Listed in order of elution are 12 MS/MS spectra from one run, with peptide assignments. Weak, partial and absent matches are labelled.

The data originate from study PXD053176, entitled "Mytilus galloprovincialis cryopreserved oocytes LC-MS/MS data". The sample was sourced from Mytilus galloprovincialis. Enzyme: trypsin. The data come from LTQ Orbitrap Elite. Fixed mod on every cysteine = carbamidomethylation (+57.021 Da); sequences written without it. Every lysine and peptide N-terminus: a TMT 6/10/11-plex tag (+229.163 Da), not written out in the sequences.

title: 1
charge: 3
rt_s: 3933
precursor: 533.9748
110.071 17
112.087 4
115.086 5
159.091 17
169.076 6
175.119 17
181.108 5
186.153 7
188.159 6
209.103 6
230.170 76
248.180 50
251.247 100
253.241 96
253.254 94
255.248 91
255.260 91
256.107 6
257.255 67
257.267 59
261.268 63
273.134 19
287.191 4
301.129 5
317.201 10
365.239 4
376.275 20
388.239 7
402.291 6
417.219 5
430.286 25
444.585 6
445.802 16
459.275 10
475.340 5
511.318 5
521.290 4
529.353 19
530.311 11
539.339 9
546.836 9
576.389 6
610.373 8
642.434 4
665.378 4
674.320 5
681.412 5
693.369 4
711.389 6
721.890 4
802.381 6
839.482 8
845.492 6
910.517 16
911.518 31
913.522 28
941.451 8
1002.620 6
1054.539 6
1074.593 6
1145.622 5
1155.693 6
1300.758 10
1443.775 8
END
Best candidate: SIVLRQQENQR
Confidence: highly likely, 90%
Mods: only the fixed ones | Chemical formula: C64[13C]4H119N22[15N]O21 | Calculated monoisotopic mass: 1598.9055 Da | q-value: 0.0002 | Source protein: Vitellogenin (MGAL_10B083961, A0A8B6F3S5) | Neutral mass: 1598.903 Da | Order not fixed by the main ion series: Q7-E8, N9-Q10
Marked peaks:
- y1, 175.119
- y3, 417.219
- y5, 674.320
- y6, 802.381
- b1, 317.201
- b2, 430.286
- b3, 529.353
- b4, 642.434
- y7-17, 941.451
- y8-17, 1054.539
- a2, 402.291
- immonium R-17, 112.087
- cleaved tag, 230.170

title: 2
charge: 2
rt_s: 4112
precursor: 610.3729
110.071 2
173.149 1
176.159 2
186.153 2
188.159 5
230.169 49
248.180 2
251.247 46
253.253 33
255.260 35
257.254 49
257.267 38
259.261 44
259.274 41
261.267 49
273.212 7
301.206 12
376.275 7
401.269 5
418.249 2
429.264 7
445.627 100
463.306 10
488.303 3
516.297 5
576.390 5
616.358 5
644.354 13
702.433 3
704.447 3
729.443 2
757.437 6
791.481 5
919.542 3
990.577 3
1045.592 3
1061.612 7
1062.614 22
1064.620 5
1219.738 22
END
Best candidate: AQSQLSK
Confidence: highly likely, 90%
Mods: only the fixed ones | Chemical formula: C47[13C]8H96N12[15N]2O16 | Calculated monoisotopic mass: 1218.7338 Da | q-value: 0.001 | Source protein: Mitochondrial potassium channel ATP-binding subunit (MGAL_10B066949, A0A8B6FTN0) | Neutral mass: 1218.731 Da | Order not fixed by the main ion series: none
Marked peaks:
- y1, 376.275
- y2, 463.306
- y3, 576.390
- y4, 704.447
- y5, 791.481
- y6, 919.542
- b1, 301.206
- b2, 429.264
- b3, 516.297
- b4, 644.354
- b5, 757.437
- a1, 273.212
- a2, 401.269
- a3, 488.303
- a4, 616.358
- a5, 729.443
- prec, 1219.738
- cleaved tag, 230.169

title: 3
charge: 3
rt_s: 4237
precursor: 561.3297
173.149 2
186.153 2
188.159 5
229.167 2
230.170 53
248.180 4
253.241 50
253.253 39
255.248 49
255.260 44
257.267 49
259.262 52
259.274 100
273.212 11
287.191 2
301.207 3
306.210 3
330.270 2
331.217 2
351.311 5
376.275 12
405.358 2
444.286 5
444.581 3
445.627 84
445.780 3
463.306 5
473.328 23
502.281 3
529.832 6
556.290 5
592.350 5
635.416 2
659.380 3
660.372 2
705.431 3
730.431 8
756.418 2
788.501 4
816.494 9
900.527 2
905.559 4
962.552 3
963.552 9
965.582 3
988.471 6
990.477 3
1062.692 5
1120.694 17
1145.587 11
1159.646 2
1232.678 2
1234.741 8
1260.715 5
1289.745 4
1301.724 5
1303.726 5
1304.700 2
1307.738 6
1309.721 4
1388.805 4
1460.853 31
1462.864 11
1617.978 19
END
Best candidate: AM(ox)GDKIESK
Confidence: highly likely, 90%
Mods: oxidation on M2 | Chemical formula: C64[13C]12H131N14[15N]3O22S | Calculated monoisotopic mass: 1680.9689 Da | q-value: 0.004 | Source protein: Propionyl-CoA carboxylase alpha chain, mitochondrial (MGAL_10B025747, A0A8B6EHM7) | Neutral mass: 1680.967 Da | Order not fixed by the main ion series: G3-D4
Marked peaks:
- y1, 376.275
- y2, 463.306
- y3, 592.350
- y4, 705.431
- y5, 1062.692
- y7, 1234.741
- b1, 301.207
- b4-64, 556.290
- a1, 273.212
- cleaved tag, 230.170

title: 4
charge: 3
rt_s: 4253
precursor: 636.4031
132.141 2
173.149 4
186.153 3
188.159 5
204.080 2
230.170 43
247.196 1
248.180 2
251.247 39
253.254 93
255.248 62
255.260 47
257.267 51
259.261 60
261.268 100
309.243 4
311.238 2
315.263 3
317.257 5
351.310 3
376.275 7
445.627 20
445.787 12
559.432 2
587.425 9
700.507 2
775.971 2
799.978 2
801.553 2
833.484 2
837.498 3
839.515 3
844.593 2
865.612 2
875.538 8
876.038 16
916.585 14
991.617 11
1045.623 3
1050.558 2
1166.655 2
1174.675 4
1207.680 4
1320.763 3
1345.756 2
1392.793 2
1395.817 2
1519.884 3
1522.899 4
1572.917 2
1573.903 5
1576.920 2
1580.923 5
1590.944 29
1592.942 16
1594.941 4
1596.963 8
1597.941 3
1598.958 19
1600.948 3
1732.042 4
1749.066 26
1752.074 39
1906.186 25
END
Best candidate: KITDEEKK
Confidence: highly likely, 90%
Mods: only the fixed ones | Chemical formula: C74[13C]16H155N15[15N]4O24 | Calculated monoisotopic mass: 1906.1911 Da | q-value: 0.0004 | Source protein: 60S ribosomal protein L13 (MGAL_10B004683, A0A8B6C827) | Neutral mass: 1906.187 Da | Order not fixed by the main ion series: none
Marked peaks:
- y1, 376.275
- y4, 991.617
- y6, 1207.680
- y7, 1320.763
- b1, 587.425
- b2, 700.507
- b3, 801.553
- b4, 916.585
- b5, 1045.623
- b6, 1174.675
- a1, 559.432
- cleaved tag, 230.170

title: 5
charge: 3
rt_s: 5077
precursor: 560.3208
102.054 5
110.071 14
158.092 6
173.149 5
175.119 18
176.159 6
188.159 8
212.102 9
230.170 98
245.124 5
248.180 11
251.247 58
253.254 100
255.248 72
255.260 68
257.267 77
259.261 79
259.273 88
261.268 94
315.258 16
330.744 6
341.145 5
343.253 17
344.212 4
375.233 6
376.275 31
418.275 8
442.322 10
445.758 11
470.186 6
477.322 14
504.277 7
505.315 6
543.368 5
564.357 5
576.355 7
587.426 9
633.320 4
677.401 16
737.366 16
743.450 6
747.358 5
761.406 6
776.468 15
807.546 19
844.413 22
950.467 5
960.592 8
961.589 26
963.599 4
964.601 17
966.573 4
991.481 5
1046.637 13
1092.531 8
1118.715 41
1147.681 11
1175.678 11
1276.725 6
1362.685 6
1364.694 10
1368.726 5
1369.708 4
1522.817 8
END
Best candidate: KTFPNEELSR
Confidence: highly likely, 90%
Mods: only the fixed ones | Chemical formula: C69[13C]8H125N17[15N]2O22 | Calculated monoisotopic mass: 1677.9456 Da | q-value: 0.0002 | Source protein: Large ribosomal subunit protein mL43 (MGAL_10B021273, A0A8B6CZ87) | Neutral mass: 1677.941 Da | Order not fixed by the main ion series: L8-S9
Marked peaks:
- y1, 175.119
- y3, 375.233
- y4, 504.277
- y5, 633.320
- y6, 747.358
- y7, 844.413
- y8, 991.481
- y9, 1092.531
- b1, 587.426
- b3^2, 418.275
- b5, 1046.637
- b6, 1175.678
- y1-17, 158.092
- y2-17, 245.124
- a3, 807.546
- a6, 1147.681
- immonium E, 102.054
- cleaved tag, 230.170

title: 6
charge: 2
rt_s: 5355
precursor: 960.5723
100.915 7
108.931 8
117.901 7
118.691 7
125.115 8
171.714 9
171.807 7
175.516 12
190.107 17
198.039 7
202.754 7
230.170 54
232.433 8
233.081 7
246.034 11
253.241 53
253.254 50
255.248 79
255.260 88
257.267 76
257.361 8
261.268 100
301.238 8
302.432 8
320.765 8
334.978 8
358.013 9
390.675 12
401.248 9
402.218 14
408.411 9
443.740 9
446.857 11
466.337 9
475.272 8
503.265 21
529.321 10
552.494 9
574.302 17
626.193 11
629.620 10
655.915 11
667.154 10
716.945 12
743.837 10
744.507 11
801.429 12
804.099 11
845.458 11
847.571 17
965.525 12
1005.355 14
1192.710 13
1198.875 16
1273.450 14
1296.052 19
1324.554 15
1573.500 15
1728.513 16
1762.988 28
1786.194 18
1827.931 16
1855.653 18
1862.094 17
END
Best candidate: DGTAVTAIDNKK
Confidence: highly likely, 90%
Mods: only the fixed ones | Chemical formula: C75[13C]12H149N18[15N]3O26 | Calculated monoisotopic mass: 1919.1296 Da | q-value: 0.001 | Source protein: Citrate synthase (MGAL_10B048303, A0A8B6C153) | Neutral mass: 1919.130 Da | Order not fixed by the main ion series: D1-G2, V5-A7, I8-D9, N10-K12
Marked peaks:
- y3, 847.571
- b2, 402.218
- b3, 503.265
- b4, 574.302
- b7, 845.458
- a3, 475.272
- cleaved tag, 230.170

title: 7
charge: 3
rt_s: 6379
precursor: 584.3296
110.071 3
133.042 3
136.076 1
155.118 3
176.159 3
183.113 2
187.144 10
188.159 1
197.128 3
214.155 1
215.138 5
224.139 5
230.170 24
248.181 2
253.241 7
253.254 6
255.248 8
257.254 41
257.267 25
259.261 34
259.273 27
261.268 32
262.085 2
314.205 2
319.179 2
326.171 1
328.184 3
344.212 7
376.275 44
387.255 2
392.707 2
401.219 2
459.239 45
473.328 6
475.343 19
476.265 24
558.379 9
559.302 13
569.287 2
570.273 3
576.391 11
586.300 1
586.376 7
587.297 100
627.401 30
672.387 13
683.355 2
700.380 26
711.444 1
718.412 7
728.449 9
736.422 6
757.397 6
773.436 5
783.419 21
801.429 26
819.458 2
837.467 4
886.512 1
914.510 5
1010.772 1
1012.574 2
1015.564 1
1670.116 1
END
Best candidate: NDQITLTCTVK
Confidence: almost certain, 99%
Mods: only the fixed ones | Chemical formula: C69[13C]8H133N17[15N]2O24S | Calculated monoisotopic mass: 1749.9701 Da | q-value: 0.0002 | Source protein: Ig-like domain-containing protein (MGAL_10B075943, A0A8B6EV46) | Neutral mass: 1749.967 Da | Order not fixed by the main ion series: none
Marked peaks:
- y1, 376.275
- y2, 475.343
- y3, 576.391
- y4, 736.422
- y5, 837.467
- b1, 344.212
- b2, 459.239
- b3, 587.297
- b4, 700.380
- b5, 801.429
- b6, 914.510
- b7, 1015.564
- y3-18, 558.379
- y4-18, 718.412
- y5-18, 819.458
- b3-18, 569.287
- b3-17, 570.273
- b4-17, 683.355
- b5-18, 783.419
- a3, 559.302
- a4, 672.387
- a5, 773.436
- a6, 886.512
- int(IT-28), 187.144
- int(IT-18), 197.128
- int(IT), 215.138
- int(TC), 262.085
- immonium C(cam), 133.042
- cleaved tag, 230.170

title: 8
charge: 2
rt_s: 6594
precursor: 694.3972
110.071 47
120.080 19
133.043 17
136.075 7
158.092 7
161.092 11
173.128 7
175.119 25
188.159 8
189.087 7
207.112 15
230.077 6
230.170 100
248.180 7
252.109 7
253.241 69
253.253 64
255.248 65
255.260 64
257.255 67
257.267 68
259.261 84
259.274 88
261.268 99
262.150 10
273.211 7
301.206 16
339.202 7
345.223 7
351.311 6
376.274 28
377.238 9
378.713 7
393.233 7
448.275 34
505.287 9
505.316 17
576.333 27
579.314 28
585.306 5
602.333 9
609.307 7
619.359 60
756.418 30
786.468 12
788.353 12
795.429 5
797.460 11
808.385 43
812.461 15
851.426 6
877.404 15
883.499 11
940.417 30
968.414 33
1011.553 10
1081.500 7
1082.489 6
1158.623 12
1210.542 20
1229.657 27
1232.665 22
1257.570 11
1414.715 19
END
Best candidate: FQAPLQEAVR
Confidence: highly likely, 90%
Mods: only the fixed ones | Chemical formula: C60[13C]4H103N16[15N]O17 | Calculated monoisotopic mass: 1386.7822 Da | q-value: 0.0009 | Neutral mass: 1386.780 Da | Order not fixed by the main ion series: P4-L5, Q6-E7, A8-V9
Marked peaks:
- y1, 175.119
- y3, 345.223
- y7, 812.461
- y8, 883.499
- y9, 1011.553
- b1, 377.238
- b3, 576.333
- b5, 786.468
- y1-17, 158.092
- y7-17, 795.429
- immonium F, 120.080
- cleaved tag, 230.170
Probably mixed in: AFMDNCLEIHNEK, 3+, precursor 693.68. Ions: y1 376.274, b2 448.275, y2 505.316, b3 579.314, y3 619.359, y4 756.418, b5 808.385, b6 968.414, b7 1081.500, b8 1210.542

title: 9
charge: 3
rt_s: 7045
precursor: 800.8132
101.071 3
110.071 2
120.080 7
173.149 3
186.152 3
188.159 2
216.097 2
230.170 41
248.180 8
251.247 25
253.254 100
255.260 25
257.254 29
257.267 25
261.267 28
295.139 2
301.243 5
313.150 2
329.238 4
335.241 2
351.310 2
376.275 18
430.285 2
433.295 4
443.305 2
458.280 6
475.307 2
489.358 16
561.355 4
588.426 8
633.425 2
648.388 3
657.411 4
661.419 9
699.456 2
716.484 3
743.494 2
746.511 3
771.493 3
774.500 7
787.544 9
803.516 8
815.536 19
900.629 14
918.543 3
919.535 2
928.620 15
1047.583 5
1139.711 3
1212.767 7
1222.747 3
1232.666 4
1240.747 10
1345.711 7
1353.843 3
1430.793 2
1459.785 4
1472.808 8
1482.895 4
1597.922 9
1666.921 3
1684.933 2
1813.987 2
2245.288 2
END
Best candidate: VEKIPGGTIEDSQVLK
Confidence: almost certain, 99%
Mods: only the fixed ones | Chemical formula: C99[13C]12H189N22[15N]3O32 | Calculated monoisotopic mass: 2399.4244 Da | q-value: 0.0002 | Source protein: T-complex protein 1 subunit gamma (MGAL_10B045518, A0A8B6E7D7) | Neutral mass: 2399.418 Da | Order not fixed by the main ion series: P5-G7, T8-I9
Marked peaks:
- y1, 376.275
- y2, 489.358
- y3, 588.426
- y4, 716.484
- y5, 803.516
- y6, 918.543
- y7, 1047.583
- y12, 1472.808
- y14^3, 648.388
- b1, 329.238
- b2, 458.280
- b3, 815.536
- b4, 928.620
- b7, 1139.711
- b9, 1353.843
- b10, 1482.895
- b11, 1597.922
- b12, 1684.933
- y4-17, 699.456
- b7-18^2, 561.355
- b8-18, 1222.747
- b12-18, 1666.921
- a1, 301.243
- a2, 430.285
- a3, 787.544
- a4, 900.629
- int(GGT), 216.097
- int(PGGT), 313.150
- immonium Q, 101.071
- cleaved tag, 230.170

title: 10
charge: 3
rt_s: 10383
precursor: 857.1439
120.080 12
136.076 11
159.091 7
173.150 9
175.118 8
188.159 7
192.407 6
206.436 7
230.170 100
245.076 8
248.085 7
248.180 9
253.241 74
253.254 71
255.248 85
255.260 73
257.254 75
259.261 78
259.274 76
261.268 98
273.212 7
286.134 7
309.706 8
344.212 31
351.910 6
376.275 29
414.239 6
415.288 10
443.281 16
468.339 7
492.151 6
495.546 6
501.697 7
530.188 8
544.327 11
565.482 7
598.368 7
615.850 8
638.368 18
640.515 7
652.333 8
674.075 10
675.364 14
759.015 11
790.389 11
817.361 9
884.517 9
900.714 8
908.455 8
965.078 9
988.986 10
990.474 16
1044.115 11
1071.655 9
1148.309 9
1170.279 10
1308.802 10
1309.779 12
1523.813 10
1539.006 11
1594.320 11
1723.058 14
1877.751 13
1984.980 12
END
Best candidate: NVTMDEAATVVDKVFDK
Confidence: highly likely, 90%
Mods: only the fixed ones | Chemical formula: C105[13C]12H192N23[15N]3O35S | Calculated monoisotopic mass: 2568.4078 Da | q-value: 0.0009 | Source protein: Mitochondrial inner membrane protease ATP23 (MGAL_10B025349, A0A8B6HKL6) | Neutral mass: 2568.410 Da | Order not fixed by the main ion series: E6-A7, A8-V14, F15-D16
Marked peaks:
- y1, 376.275
- y3, 638.368
- b1, 344.212
- b2, 443.281
- b3, 544.327
- b4, 675.364
- b5, 790.389
- b7, 990.474
- a2, 415.288
- immonium F, 120.080
- cleaved tag, 230.170

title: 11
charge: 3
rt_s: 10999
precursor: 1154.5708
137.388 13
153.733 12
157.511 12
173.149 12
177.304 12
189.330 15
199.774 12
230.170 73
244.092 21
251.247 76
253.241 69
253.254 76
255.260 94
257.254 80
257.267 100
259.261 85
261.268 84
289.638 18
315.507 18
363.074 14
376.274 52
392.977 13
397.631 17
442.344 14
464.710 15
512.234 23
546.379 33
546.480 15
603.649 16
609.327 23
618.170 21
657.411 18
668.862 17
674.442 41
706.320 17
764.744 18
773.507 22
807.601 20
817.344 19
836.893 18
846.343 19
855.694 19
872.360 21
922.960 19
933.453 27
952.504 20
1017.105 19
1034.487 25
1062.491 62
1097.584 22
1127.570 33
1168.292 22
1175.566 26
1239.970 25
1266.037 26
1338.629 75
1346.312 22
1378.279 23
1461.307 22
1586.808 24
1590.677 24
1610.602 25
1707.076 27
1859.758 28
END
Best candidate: DCILSDEIYCPPETSVLLASYACQAK
Confidence: about even, 60%
Neutral mass: 3460.691 Da
Marked peaks:
- y1, 376.274
- y8, 1127.570
- b6, 933.453
- b7, 1062.491
- b8, 1175.566
- b9, 1338.629
- y10-17^2, 668.862
- cleaved tag, 230.170

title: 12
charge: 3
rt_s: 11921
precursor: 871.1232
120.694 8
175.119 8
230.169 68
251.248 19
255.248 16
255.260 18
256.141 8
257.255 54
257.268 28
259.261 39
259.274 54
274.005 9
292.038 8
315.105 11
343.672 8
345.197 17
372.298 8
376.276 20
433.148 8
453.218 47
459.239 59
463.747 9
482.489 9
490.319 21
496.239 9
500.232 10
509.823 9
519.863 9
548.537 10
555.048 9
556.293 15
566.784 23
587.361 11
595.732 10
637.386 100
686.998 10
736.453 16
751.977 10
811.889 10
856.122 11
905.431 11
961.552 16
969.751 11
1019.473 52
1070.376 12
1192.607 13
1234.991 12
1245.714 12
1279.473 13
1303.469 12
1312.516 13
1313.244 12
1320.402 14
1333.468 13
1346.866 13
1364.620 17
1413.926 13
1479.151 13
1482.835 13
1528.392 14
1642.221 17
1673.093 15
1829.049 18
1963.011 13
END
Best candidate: DNPPHDNIIAAMEDLVFNK
Confidence: almost certain, 99%
Mods: only the fixed ones | Chemical formula: C110[13C]8H185N27[15N]2O35S | Calculated monoisotopic mass: 2610.3518 Da | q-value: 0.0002 | Neutral mass: 2610.348 Da | Order not fixed by the main ion series: P4-D6, I9-L15
Marked peaks:
- y1, 376.276
- y2, 490.319
- y3, 637.386
- y4, 736.453
- b1, 345.197
- b2, 459.239
- b3, 556.293
- b6, 905.431
- b6^2, 453.218
- b7, 1019.473
- b8^2, 566.784
- cleaved tag, 230.169